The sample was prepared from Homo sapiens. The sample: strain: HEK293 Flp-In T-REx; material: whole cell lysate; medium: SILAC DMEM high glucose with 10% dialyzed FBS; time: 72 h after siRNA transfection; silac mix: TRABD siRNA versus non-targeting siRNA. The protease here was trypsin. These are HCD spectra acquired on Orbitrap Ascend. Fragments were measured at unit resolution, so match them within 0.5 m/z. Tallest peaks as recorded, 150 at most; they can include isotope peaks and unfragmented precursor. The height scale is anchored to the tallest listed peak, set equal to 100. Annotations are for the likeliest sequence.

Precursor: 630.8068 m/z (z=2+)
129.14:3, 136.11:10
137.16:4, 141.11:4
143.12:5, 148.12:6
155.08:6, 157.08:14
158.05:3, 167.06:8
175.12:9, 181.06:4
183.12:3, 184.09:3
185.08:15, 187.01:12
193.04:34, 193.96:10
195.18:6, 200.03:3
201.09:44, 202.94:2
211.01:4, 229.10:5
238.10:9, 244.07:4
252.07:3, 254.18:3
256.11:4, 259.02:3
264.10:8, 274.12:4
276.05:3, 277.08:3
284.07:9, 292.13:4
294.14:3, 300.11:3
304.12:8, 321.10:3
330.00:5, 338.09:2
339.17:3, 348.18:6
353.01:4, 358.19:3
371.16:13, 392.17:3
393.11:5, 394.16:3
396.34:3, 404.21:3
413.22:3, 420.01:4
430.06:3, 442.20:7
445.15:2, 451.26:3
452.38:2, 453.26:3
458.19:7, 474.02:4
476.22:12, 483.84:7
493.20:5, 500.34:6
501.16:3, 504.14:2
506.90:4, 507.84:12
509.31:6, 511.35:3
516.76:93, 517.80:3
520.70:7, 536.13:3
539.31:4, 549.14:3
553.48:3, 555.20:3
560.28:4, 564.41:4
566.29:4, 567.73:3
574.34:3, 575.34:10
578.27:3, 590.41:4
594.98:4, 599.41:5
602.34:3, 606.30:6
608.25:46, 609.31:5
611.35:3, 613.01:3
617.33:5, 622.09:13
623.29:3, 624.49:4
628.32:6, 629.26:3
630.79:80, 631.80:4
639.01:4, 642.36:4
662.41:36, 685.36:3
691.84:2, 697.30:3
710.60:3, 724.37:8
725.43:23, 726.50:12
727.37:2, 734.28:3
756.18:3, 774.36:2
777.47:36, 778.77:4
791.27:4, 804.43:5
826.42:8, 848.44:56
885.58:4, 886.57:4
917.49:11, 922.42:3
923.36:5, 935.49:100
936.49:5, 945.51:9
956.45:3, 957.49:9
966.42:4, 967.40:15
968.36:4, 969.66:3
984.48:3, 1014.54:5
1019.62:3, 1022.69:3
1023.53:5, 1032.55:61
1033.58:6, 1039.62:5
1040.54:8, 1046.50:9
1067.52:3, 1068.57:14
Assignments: 185.08 is y1, 348.18 is y2, 476.22 is y3, 575.34 is y4, 662.41 is y5, 777.47 is y6, 848.44 is y7, 935.49 is y8, 1032.55 is y9, 516.76 is y9++, 229.10 is b2, 413.22 is b4, 917.49 is y8-H2O, 1014.54 is y9-H2O, 507.84 is y9-H2O++, 201.09 is a2, 622.09 is prec-H2O++, 136.11 is Imm-Y, 936.49 is y8 isotope, 1033.58 is y9 isotope
Best match: DLPSADSVQYR[+10.0083], confident
PTMs: a heavy SILAC label on R11
Chemical formula: C47[13C]6H83N11[15N]4O20
Explained intensity: 41%
Bond coverage: 9 of 10
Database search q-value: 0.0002
Protein match: Nuclear pore complex protein Nup205 (NUP205, Q92621)
Location: 572-582